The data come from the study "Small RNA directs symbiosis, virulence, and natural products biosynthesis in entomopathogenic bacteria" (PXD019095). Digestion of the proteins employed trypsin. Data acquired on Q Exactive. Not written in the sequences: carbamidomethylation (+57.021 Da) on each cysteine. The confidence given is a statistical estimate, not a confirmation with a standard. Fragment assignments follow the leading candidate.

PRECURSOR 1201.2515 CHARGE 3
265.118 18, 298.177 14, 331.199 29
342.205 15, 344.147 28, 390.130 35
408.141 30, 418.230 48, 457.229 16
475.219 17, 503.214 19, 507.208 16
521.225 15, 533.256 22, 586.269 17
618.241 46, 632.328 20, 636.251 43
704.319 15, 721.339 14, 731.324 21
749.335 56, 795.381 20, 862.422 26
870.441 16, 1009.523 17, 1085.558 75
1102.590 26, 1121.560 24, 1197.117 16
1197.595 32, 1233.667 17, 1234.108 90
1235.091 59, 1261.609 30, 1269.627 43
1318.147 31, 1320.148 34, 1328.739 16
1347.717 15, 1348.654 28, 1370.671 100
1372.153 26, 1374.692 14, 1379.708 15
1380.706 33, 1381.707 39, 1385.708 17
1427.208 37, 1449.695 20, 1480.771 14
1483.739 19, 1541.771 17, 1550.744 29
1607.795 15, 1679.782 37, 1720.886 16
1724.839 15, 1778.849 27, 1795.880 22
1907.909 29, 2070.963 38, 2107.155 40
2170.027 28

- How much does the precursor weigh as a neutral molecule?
  A neutral mass of 3600.733 Da follows from (m/z − 1.00728) × 3.

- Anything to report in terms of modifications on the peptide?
  No modifications to list.

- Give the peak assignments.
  {"331.199": "y3", "418.230": "y4", "533.256": "y5", "632.328": "y6", "795.381": "y7", "1009.523": "y9", "1261.609": "y11", "1348.654": "y12", "1449.695": "y13", "1550.744": "y14", "1679.782": "y15", "1778.849": "y16", "1907.909": "y17", "2070.963": "y18", "2170.027": "y19", "1234.108": "y22^2", "1269.627": "y23^2", "1320.148": "y24^2", "1370.671": "y25^2", "1427.208": "y26^2", "1483.739": "y27^2", "408.141": "b3", "521.225": "b4", "636.251": "b5", "749.335": "b6", "862.422": "b7", "390.130": "b3-H2O", "503.214": "b4-H2O", "618.241": "b5-H2O", "731.324": "b6-H2O", "265.118": "a2", "721.339": "a6", "298.177": "int. PTV", "342.205": "int. LDL", "344.147": "int. DLD", "457.229": "int. DLDL", "507.208": "int. YDLD"}

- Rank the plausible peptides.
  EYDLDLITTAPTVVYEVETTSHDTLYVDSPSK (99%)

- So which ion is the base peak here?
  m/z 1370.671 is y25^2: the last 25 residues (TTAPTVVYEVETTSHDTLYVDSPSK), charge 2+.

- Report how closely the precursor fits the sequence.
  Calculated m/z 1201.2488 implies an error of +2.2 ppm.